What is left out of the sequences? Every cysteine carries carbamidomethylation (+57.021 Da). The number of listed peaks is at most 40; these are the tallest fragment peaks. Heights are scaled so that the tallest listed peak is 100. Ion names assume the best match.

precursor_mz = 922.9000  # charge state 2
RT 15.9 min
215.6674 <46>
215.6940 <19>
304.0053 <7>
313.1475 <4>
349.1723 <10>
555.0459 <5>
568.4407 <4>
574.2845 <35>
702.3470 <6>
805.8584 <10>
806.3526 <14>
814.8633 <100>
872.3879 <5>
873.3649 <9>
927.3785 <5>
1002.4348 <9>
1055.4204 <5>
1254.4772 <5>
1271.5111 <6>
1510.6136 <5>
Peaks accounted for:
* 349.1723 = y3
* 574.2845 = y5
* 702.3470 = y6
* 1002.4348 = y9
* 814.8633 = y15 2+
* 872.3879 = y16 2+
* 1271.5111 = b12
* 805.8584 = y15-H2O 2+
* 806.3526 = y15-NH3 2+
* 1254.4772 = b12-NH3
Peptide candidates:
* TDPGTQENGNEQPQSDK: 0.90
Calculated mass: 1843.7820 Da
Precursor mass error: +1.9 ppm
Backbone bonds with an ion: 6 of 16
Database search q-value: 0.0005
Species: Bos taurus

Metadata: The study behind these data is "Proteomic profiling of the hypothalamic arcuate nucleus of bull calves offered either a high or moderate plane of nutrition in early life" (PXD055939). The sample material stems from Bos taurus. Sample details: material: hypothalamic arcuate nucleus. Digestion protease: trypsin. Note that the data were acquired on Q Exactive HF with HCD fragmentation.